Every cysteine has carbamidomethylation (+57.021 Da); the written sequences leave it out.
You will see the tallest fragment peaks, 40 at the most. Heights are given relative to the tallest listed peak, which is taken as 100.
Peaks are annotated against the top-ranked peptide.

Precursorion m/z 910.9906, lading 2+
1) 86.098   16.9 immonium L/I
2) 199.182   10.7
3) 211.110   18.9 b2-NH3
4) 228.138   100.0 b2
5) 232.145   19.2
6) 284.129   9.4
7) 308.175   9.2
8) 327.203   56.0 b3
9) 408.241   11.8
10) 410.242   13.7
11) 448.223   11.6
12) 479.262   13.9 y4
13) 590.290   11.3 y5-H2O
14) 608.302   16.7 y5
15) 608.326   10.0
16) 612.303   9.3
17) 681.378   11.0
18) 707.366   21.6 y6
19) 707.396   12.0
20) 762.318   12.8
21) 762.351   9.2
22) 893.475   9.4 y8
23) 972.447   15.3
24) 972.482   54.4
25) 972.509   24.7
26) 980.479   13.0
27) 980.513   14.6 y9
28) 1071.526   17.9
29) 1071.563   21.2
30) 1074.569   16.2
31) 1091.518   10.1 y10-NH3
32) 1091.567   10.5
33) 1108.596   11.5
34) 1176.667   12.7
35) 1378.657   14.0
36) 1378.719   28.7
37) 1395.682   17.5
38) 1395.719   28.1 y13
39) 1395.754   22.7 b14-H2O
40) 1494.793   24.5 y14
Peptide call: VQVVSSLQSSVVEAFNK
Assignment confidence: 0.99
Next best: none
Molecular formula: C80H133N21O27; Error: -0.7 ppm; Backbone bonds with an ion: 8 of 16; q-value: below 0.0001; Protein: Zinc finger protein 532 (ZNF532, Q9HCE3); Precursor neutral mass: 1819.967 Da; Order not shown by the fragments: V1-Q2, S5-Q8, S10-V11, A14-K17

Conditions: The sample under study is from Homo sapiens. Recorded for this sample: strain: 585A1 induced pluripotent stem cell line; material: cells. The proteins underwent trypsin digestion. Recorded on TripleTOF 5600.